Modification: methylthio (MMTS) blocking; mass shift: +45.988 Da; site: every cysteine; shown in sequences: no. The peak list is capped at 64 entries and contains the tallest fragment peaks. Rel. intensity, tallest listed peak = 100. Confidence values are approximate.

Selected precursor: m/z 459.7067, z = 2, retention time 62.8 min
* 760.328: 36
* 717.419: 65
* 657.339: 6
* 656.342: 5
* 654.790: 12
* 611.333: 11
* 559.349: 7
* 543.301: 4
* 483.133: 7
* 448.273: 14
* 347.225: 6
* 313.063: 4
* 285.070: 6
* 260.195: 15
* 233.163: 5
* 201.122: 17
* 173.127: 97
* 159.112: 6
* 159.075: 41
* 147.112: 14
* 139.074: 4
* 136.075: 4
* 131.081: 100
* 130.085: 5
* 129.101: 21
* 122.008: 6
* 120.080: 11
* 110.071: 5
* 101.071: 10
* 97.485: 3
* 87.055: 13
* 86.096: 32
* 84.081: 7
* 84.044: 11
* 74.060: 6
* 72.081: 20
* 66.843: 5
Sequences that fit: {"SACYTSLK": "secure"}
Calculated monoisotopic mass: 917.3987 Da | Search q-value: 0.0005 | Protein match: Heat shock protein STI1 (STI1, P15705) | Protein positions: 47-54 | Species: Saccharomyces cerevisiae
Interpreted peaks:
131.081  a2
173.127  int. SL-CO
159.075  b2
760.328  y6
86.096  immonium L/I
129.101  y1-H2O
201.122  int. SL
260.195  y2
448.273  y4
147.112  y1
611.333  y5
84.081  immonium K-NH3
347.225  y3
285.070  int. CY-CO
74.060  immonium T
130.085  y1-NH3
136.075  immonium Y
313.063  int. CY

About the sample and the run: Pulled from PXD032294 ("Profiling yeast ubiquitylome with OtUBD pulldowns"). The sample was prepared from Saccharomyces cerevisiae. Recorded for this sample: material: whole cell lysate, affinity pulldown eluate; medium: YPD; time: mid-exponential phase. Protease used: trypsin. Instrument for these spectra: Q Exactive.